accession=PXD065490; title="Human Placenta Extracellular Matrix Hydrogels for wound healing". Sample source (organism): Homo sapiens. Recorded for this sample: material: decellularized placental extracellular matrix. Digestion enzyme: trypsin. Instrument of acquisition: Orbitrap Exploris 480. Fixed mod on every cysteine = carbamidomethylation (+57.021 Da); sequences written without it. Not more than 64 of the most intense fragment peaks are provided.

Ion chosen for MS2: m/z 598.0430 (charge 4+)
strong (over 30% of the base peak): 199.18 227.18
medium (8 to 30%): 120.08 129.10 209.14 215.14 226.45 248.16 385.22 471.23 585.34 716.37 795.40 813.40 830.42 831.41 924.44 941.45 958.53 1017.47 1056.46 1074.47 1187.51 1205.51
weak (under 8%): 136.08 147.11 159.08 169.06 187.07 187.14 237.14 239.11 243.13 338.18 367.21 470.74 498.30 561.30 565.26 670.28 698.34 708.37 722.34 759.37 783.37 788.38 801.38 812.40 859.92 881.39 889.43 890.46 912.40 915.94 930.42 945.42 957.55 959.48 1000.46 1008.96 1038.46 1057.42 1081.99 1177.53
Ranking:
1. LLEGEESRLESGMQNMSIHTK (secure, 99%)
Modified residues: none; Calculated monoisotopic mass: 2388.1413 Da; Mass error: +0.6 ppm; Cleavages seen: 12 of 20; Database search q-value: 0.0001; Source protein: Keratin, type II cytoskeletal 8 (KRT8, P05787); Position in protein: 394-414; Protein's organism: Homo sapiens; Stretches of unproven order: G4-E5, S7-Q14
Peak annotations:
m/z 129.10: y1-H2O
m/z 147.11: y1
m/z 159.08: int(EG-CO)
m/z 169.06: int(EG-H2O)
m/z 187.07: int(EG)
m/z 199.18: a2
m/z 215.14: int(LE-CO)
m/z 227.18: b2
m/z 239.11: int(HT)
m/z 243.13: int(LE)
m/z 248.16: y2
m/z 338.18: int(SIH)
m/z 367.21: y3-H2O
m/z 385.22: y3
m/z 470.74: y8-H2O(2+)
m/z 471.23: y8-NH3(2+)
m/z 498.30: y4
m/z 565.26: y10-NH3(2+)
m/z 585.34: y5
m/z 716.37: y6
m/z 759.37: y20(3+)
m/z 812.40: y7-H2O
m/z 813.40: y7-NH3
m/z 830.42: y7
m/z 859.92: y15(2+)
m/z 915.94: y16-NH3(2+)
m/z 924.44: y16(2+)
m/z 941.45: y8-NH3
m/z 1008.96: y18-NH3(2+)
m/z 1017.47: y18(2+)
m/z 1081.99: y19(2+)